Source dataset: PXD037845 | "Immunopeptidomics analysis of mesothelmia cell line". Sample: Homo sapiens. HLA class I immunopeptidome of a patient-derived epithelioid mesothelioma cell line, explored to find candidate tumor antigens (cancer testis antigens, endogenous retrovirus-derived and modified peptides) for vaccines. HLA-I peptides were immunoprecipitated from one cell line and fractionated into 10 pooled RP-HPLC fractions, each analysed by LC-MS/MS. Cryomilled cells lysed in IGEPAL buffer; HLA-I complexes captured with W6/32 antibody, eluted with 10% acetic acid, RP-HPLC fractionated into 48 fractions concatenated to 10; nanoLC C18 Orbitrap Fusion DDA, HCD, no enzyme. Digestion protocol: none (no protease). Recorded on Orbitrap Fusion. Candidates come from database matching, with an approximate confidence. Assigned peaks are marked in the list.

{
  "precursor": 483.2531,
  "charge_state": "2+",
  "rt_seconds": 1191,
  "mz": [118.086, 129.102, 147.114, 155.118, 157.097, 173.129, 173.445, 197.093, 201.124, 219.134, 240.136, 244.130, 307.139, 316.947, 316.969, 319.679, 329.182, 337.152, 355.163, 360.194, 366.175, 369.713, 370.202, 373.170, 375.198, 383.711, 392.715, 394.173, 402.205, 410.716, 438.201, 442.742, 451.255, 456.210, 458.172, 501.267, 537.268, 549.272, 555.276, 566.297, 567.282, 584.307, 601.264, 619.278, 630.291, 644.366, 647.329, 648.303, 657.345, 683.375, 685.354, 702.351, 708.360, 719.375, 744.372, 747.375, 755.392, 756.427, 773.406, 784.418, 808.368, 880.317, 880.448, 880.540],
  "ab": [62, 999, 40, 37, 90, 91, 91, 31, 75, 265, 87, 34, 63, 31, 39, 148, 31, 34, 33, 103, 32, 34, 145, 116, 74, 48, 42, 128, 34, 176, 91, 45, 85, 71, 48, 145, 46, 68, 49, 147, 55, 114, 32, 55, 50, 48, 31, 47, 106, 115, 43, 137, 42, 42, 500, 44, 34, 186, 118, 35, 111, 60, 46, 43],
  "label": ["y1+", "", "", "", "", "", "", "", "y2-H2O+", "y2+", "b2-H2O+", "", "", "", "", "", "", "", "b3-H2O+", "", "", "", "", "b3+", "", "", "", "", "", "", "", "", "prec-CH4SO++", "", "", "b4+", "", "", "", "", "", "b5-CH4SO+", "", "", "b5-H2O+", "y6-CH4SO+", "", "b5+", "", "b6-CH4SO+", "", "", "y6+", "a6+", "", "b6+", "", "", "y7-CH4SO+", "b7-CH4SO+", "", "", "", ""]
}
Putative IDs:
- KEDKM[Oxidation]VTV	very high, 99%
Modifications: oxidation on M5
Protein match: Zinc finger protein 483 (ZNF483, Q8TF39)
Organism: Homo sapiens
Neutral mass: 964.492 Da